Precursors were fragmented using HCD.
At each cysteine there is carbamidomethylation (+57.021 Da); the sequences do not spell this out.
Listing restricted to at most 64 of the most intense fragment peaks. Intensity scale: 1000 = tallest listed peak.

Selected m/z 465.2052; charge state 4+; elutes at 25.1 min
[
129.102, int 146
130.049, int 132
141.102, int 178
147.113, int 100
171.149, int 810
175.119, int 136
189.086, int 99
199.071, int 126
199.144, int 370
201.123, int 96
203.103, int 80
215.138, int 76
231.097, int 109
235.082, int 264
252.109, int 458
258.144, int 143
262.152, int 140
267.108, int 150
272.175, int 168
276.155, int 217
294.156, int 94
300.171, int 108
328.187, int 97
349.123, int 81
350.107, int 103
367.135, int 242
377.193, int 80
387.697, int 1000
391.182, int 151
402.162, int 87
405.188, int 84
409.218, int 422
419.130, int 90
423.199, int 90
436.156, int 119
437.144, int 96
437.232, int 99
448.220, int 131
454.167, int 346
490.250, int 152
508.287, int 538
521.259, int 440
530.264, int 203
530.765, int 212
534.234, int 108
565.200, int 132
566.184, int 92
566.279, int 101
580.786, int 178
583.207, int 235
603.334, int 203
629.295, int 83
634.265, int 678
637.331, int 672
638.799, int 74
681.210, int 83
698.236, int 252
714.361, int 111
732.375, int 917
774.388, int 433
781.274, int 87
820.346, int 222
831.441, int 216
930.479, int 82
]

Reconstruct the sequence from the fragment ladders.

The precursor appears at m/z 465.2052 with charge 4+; its neutral mass is 1856.792 Da.

y series, C-terminal residue first, counted from water plus a proton (19.018):
y1 175.119: +156.101 = R
y2 262.152: +87.033 = S
y3 409.218: +147.066 = F
y4 508.287: +99.069 = V
y5 637.331: +129.044 = E
y6 774.388: +137.057 = H
y? 930.479: +156.091 = perhaps R, or G + V (order unknown)
From the last y ion up to MH+: 927.32 = a gap, left open

Beginning at a proton (1.007), read the b ions from the N-terminus:
b2 252.109: +251.102 = perhaps H + N (order unknown)
b3 367.135: +115.026 = D
b4 454.167: +87.032 = S
b5 583.207: +129.040 = E
b6 698.236: +115.029 = D

b 698.236 plus y 930.479 differs from the neutral mass plus two protons by 230.09 = perhaps E + T, or M + V (order unknown)

Together the steps give [251.102]DSED[230.09][156.091]HEVFSR, with each open stretch written as its mass.

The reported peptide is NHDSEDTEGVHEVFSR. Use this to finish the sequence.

NH weighs 251.102, for the gap of 251.102.
TE weighs 230.090, for the gap of 230.09.
GV weighs 156.090, for the gap of 156.091.
Calculated mass 1856.793 Da; observed 1856.792 Da.

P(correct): 99%
Ion assignments: y1 175.12, y2 262.15, y3 409.22, y4 508.29, y5 637.33, y6 774.39, y6++ 387.70, y7++ 437.23, y8 930.48, y9++ 530.26, y10++ 580.79, b2 252.11, b3 367.14, b4 454.17, b5 583.21, b6 698.24, y9-H2O++ 521.26, y11-H2O++ 629.30, b2-NH3 235.08, b3-H2O 349.12, b3-NH3 350.11, b4-H2O 436.16, b4-NH3 437.14, b5-H2O 565.20, b5-NH3 566.18, b6-NH3 681.21, b7-H2O 781.27, TE-CO internal 203.10, TE internal 231.10, HE internal 267.11, GVH internal 294.16, EGVH internal 423.20, y9++ iso1 530.77